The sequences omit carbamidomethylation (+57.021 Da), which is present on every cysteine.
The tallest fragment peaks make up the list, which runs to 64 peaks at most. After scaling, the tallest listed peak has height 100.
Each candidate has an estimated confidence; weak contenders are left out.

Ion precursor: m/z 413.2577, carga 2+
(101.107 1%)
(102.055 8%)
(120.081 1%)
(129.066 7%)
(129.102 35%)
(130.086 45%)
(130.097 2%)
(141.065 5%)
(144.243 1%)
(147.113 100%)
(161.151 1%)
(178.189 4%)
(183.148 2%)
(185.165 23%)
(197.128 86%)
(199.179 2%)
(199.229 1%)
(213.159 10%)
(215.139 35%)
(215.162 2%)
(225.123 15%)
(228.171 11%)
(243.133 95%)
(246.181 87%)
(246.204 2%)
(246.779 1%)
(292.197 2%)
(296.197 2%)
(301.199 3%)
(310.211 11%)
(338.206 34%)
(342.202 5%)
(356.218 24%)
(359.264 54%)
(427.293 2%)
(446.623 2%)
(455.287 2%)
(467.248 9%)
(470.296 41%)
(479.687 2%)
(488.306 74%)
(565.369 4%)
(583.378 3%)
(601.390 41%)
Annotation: 101.11 immonium K, 102.06 immonium E, 129.10 y1-18, 130.09 y1-17, 147.11 y1, 185.17 int(VL-28), 197.13 a2, 213.16 int(VL), 215.14 int(LE-28), 225.12 b2, 243.13 int(LE), 292.20 y5-18^2, 301.20 y5^2, 310.21 a3, 338.21 b3, 342.20 int(LEV), 356.22 int(ILE), 359.26 y3, 455.29 int(ILEV), 467.25 b4, 470.30 y4-18, 488.31 y4, 583.38 y5-18, 601.39 y5
Rank 1: [Gln->pyro-Glu]-QILEVLK
How sure: about even
Not ruled out: [Gln->pyro-Glu]-QLIEVLK (about even); [Gln->pyro-Glu]-QILELVK (less likely)

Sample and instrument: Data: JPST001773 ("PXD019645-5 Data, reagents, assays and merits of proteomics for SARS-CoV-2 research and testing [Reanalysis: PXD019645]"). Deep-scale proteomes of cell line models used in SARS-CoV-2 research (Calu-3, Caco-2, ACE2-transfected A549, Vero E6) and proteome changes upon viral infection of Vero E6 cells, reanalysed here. Proteins were cut into peptides with trypsin. Acquisition instrument: Orbitrap Fusion Lumos.